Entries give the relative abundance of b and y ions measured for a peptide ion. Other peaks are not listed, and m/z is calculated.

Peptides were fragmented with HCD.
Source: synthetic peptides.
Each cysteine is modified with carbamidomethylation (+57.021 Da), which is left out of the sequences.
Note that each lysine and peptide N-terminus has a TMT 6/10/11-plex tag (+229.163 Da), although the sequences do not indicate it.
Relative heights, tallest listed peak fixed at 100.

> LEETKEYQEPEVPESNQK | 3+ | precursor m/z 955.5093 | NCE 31
376.276	5	y1
466.256	20	y6^2
504.334	4	y2
594.847	5	b6^2
628.838	16	y9^2
676.379	14	b7^2
705.409	7	y4
740.408	34	b8^2
804.930	100	b9^2
853.456	6	b10^2
917.977	59	b11^2
931.505	90	y6
967.512	84	b12^2
1030.573	6	y7
1080.559	8	b14^2
1132.594	20	y15^2
1256.668	36	y9
1261.637	8	y17^2
1608.852	6	b9

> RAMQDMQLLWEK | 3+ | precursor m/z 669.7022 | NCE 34
346.202	5	y3^2
358.707	2	b4^2
376.276	31	y1
402.744	2	y4^2
416.221	63	b5^2
481.741	12	b6^2
505.318	51	y2
545.770	100	b7^2
602.312	83	b8^2
658.854	50	b9^2
691.398	81	y3
751.894	6	b10^2
804.482	31	y4
816.415	3	b11^2
831.434	6	b5
917.566	7	y5
962.475	4	b6
1045.624	1	y6
1090.533	8	b7
1176.665	6	y7
1203.618	5	b8
1316.702	4	b9

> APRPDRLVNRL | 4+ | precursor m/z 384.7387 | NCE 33
132.102	3	y1
277.684	41	b3^2
288.203	4	y2
301.207	91	b1
308.186	26	b6^3
326.211	3	b4^2
328.198	11	y8^3
345.880	3	b7^3
378.903	6	b8^3
380.232	5	y9^3
383.724	76	b5^2
385.753	46	y6^2
402.246	51	y3
412.583	13	y10^3
416.917	18	b9^3
443.267	15	y7^2
461.775	2	b6^2
468.951	4	b10^3
491.793	100	y8^2
501.314	39	y4
614.398	11	y5
624.872	3	b9^2